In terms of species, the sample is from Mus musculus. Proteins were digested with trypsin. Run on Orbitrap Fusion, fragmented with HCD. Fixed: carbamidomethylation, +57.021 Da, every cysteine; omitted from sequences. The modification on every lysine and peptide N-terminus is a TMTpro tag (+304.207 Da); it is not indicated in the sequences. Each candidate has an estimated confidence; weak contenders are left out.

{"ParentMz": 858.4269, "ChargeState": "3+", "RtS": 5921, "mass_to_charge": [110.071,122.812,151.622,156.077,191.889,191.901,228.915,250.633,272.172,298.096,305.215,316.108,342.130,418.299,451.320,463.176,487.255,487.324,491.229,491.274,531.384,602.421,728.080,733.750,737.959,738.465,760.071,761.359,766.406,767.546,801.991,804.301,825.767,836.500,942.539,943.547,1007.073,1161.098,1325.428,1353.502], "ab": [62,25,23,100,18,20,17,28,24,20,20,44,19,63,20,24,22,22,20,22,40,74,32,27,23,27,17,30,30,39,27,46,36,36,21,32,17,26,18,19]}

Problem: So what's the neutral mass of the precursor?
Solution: 2572.259 Da, i.e. (m/z − 1.00728) × 3.

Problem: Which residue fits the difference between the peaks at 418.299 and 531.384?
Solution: For a gap of 113.085, the match is leucine or isoleucine (L/I), with residue mass 113.084.

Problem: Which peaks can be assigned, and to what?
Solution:
156.077 y1
602.421 b3
418.299 b1
110.071 imm. H
804.301 y6
316.108 y2
531.384 b2
825.767 p-H3PO4+++
836.500 b10-H3PO4++
943.547 b6
801.991 b9++
738.465 b8++ isotope
463.176 y3
737.959 b8++
942.539 b12-H3PO4++
305.215 whole tag
298.096 y2-H2O
342.130 internal PED

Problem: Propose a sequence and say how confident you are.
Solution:
- LLAPEDVKQS[Phospho]PDEFCH	99%

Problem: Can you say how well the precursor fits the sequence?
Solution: From the calculated m/z, 858.4249, an error of +2.3 ppm follows.

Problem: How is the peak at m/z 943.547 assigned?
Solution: The identity of the m/z 943.547 peak is b6: the first 6 residues (LLAPED), charge 1+.